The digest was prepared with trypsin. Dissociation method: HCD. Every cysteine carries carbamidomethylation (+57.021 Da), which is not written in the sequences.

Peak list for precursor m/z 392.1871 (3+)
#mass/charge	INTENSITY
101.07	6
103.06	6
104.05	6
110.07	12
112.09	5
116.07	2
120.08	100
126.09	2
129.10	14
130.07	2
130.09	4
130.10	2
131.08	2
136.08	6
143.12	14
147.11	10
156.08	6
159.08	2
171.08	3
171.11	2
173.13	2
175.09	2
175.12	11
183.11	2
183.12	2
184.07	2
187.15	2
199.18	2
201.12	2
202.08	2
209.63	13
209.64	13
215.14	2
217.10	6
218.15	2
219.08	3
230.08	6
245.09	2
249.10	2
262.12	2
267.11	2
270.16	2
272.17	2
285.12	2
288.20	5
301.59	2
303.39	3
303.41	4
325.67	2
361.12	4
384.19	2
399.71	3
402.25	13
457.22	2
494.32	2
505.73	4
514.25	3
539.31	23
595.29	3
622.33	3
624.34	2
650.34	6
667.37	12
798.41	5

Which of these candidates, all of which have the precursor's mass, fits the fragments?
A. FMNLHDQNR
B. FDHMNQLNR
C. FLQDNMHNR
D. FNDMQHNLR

D
b and y ions matched to peaks: 2 for A, 3 for B, 2 for C and 11 for D.

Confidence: very high
Peak assignments:
175.12 → y1
288.20 → y2
402.25 → y3
539.31 → y4
270.16 → y4^2
667.37 → y5
798.41 → y6
399.71 → y6^2
457.22 → y7^2
514.25 → y8^2
262.12 → b2
650.34 → y5-17
325.67 → y5-17^2
505.73 → y8-17^2
245.09 → b2-17
202.08 → int(ND-28)
230.08 → int(ND)
361.12 → int(NDM)
101.07 → imm Q
104.05 → imm M
110.07 → imm H
112.09 → imm R-17
120.08 → imm F